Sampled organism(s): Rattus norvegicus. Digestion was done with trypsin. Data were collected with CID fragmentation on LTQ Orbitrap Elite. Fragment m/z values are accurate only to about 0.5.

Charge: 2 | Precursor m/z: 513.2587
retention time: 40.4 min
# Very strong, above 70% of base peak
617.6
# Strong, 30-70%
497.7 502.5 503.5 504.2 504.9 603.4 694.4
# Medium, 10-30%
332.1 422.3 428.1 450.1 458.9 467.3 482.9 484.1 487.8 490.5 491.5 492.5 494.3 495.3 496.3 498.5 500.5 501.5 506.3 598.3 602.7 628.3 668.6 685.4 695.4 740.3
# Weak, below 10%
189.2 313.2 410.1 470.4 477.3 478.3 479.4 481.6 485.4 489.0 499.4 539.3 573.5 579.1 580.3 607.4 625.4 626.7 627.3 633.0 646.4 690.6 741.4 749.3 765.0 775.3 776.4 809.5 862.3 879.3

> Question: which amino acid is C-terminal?
Lysine (K).

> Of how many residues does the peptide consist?
8 residues long.

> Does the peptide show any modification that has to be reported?
Affirmative: carbamidomethylation on the N-terminus and carbamidomethylation on C2.

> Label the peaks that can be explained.
b2: 332.1
prec-H2O 2+: 504.2
b4: 506.3
y5: 607.4
y6: 694.4
y6 M+1: 695.4
b6-NH3: 749.3
b7-NH3: 862.3
b7: 879.3

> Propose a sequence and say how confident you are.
{"(cam)-NC(cam)SSFLIK": "fairly confident"}